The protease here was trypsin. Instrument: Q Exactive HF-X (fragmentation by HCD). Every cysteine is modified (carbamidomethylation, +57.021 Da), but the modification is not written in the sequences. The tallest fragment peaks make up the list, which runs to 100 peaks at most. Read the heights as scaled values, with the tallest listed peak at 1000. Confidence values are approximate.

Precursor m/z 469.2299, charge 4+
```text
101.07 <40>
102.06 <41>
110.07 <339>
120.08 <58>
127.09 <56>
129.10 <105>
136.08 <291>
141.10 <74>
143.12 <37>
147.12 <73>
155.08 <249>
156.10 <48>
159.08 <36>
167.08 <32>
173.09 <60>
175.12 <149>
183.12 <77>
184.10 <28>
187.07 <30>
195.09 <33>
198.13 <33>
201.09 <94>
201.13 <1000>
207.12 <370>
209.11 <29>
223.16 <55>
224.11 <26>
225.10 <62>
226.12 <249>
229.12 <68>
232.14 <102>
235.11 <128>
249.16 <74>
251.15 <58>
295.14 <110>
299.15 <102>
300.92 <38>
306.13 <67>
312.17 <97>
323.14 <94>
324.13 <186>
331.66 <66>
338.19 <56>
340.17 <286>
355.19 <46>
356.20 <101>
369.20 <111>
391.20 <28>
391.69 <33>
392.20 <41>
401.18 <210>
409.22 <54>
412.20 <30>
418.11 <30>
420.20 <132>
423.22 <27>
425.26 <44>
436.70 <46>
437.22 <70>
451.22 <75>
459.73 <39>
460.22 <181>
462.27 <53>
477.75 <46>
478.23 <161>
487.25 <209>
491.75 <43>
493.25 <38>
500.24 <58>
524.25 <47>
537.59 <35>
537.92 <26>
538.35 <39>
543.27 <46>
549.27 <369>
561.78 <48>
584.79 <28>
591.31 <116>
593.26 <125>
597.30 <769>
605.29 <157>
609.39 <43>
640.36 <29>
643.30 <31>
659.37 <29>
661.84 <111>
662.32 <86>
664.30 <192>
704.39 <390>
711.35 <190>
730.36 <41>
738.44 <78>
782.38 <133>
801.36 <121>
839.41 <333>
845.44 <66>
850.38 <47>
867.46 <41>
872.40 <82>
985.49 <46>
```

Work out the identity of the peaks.
y1+ +R (175.12), y3+ +SE (391.20), y4+ +S (478.23), y5+ +D (593.26), y6+ +A (664.30), y7+ +H (801.36), y7++ (401.18), y8+ +A (872.40), y8++ (436.70), y9+ +L (985.49), y9++ (493.25), y10++ +H (561.78), y11++ +S (605.29), y12++ +I (661.84), y13++ +H (730.36), y13+++ (487.25), y15+++ +GE (549.27), b2+ +DL (229.12), b15+++ (524.25), y4-H2O+ (460.22), y6-NH3++ (324.13), a2+ (201.13), HIS internal (338.19), SHLA internal (409.22), immonium E (102.06), immonium H (110.07)

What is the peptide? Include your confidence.
DLGEHISHLAHADSSER
Posterior probability: 0.90
Close rivals: none

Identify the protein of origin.
DNA topoisomerase 4 subunit A (parC, A0A1D2L5Y2, Brochothrix thermosphacta), residues 576 to 592.